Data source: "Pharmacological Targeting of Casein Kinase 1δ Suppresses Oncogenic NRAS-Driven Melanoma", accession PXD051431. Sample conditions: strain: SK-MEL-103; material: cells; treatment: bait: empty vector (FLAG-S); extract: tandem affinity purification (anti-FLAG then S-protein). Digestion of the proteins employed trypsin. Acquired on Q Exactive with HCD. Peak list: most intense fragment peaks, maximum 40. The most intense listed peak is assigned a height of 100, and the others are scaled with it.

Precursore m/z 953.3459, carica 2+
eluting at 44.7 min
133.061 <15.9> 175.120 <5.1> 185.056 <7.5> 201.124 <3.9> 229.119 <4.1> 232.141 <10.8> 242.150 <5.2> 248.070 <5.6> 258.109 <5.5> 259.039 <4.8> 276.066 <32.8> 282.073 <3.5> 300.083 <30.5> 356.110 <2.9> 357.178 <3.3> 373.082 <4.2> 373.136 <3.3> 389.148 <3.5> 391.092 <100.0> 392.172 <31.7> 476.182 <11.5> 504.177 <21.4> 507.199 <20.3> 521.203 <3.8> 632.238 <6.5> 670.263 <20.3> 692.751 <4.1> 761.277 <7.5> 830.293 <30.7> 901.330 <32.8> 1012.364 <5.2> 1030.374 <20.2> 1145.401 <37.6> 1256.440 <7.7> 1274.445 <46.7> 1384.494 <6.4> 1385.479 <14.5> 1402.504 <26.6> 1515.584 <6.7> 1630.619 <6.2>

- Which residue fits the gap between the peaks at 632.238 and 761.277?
  The peaks are 129.039 apart, matching glutamate (E) with residue mass 129.043.

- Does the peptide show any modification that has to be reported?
  Yes, it is modified: carbamidomethylation on C2, carbamidomethylation on C10, deamidation on N12 and carbamidomethylation on C13.

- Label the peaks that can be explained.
  m/z 175.120: y1
m/z 201.124: int(DL-CO)
m/z 229.119: int(DL)
m/z 232.141: y2
m/z 242.150: int(LQ)
m/z 248.070: a2
m/z 258.109: int(QE)
m/z 276.066: b2
m/z 357.178: int(DLQ)
m/z 373.082: b3-H2O
m/z 373.136: int(QED)
m/z 389.148: int(C[+57.0215]DL)
m/z 391.092: b3
m/z 392.172: y3
m/z 476.182: a4
m/z 504.177: b4
m/z 507.199: y4
m/z 632.238: b5
m/z 670.263: y5
m/z 692.751: y11-H2O^2
m/z 761.277: b6
m/z 830.293: y6
m/z 901.330: y7
m/z 1012.364: y8-H2O
m/z 1030.374: y8
m/z 1145.401: y9
m/z 1256.440: y10-H2O
m/z 1274.445: y10
m/z 1384.494: y11-H2O
m/z 1385.479: y11-NH3
m/z 1402.504: y11
m/z 1515.584: y12
m/z 1630.619: y13

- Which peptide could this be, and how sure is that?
  - DC[+57.0215]DLQEDEAC[+57.0215]YN[+0.9840]C[+57.0215]GR (prob. 0.99)